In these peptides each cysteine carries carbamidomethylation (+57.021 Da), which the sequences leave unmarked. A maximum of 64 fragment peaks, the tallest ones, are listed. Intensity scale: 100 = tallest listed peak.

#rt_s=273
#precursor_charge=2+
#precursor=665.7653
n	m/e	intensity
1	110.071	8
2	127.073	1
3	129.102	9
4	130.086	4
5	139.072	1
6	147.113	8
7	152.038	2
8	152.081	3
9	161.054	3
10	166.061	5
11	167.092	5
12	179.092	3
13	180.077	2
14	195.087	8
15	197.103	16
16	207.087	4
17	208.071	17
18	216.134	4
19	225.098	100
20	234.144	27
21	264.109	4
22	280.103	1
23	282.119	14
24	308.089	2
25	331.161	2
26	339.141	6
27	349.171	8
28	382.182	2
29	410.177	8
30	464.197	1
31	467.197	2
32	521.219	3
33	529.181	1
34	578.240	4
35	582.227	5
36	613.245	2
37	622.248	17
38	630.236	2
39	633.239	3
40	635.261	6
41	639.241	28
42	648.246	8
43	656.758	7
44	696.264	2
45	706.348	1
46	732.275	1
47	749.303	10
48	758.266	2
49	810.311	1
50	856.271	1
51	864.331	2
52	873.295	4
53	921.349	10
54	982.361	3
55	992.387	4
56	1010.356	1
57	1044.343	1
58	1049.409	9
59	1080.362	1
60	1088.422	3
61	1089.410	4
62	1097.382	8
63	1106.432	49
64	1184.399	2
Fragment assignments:
147.113	y1
234.144	y2
349.171	y3
464.197	y4
521.219	y5
578.240	y6
635.261	y7
749.303	y8
864.331	y9
921.349	y10
992.387	y11
1049.409	y12
1106.432	y13
622.248	y14^2+
225.098	b2
282.119	b3
339.141	b4
410.177	b5
467.197	b6
582.227	b7
696.264	b8
810.311	b10
982.361	b12
1097.382	b13
129.102	y1-18
130.086	y1-17
216.134	y2-18
331.161	y3-18
732.275	y8-17
1088.422	y13-18
1089.410	y13-17
613.245	y14-18^2+
207.087	b2-18
264.109	b3-18
1080.362	b13-17
197.103	a2
382.182	a5
656.758	precursor-18^2+
167.092	int. HG-28
195.087	int. HG
110.071	imm(H)
Peptide candidates:
1) SHGGAGDNGGGDDSK 0.99
Share of listed intensity explained: 80% | From protein: SPARC-like protein 1 (Sparcl1, P70663) | Residues: 328-342 | Protein's organism: Mus musculus | Observed mass: 1329.516 Da

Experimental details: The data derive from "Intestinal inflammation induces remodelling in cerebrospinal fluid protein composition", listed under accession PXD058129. The sample originates from Mus musculus. Experimental condition: material: cerebrospinal fluid; extract: ENRICH-iST bead enrichment. Cleavage enzyme: trypsin. The experiment used Q Exactive as its mass spectrometer.